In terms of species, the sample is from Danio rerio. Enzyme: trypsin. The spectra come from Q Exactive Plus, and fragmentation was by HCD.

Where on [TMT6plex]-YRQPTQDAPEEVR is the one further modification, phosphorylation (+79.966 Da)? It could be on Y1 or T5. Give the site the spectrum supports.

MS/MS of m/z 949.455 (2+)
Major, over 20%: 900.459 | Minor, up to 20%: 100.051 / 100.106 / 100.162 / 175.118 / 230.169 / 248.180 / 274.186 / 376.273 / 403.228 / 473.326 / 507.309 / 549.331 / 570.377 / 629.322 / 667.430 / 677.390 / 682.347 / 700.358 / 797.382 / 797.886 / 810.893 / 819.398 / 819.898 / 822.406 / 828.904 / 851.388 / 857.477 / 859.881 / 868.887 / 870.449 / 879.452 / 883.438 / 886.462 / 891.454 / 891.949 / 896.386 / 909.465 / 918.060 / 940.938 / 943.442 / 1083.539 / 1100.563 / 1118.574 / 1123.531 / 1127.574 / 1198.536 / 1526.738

The assignment to T5 agrees with b2 at 549.331 and b3 at 677.390, while the assignment to Y1 does not. The modification is located at T5, i.e. [TMT6plex]-YRQPT[Phospho]QDAPEEVR.

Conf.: 99%
Annotated peaks:
- 175.12: y1
- 230.17: whole tag
- 274.19: y2
- 403.23: y3
- 549.33: b2
- 629.32: y5
- 677.39: b3
- 682.35: y6-18
- 700.36: y6
- 857.48: b5-98
- 900.46: precursor-98^2
- 940.94: precursor-17^2
- 943.44: y8
- 1100.56: b7-98
- 1123.53: y10-98
- 1198.54: b7
- 1526.74: b11-98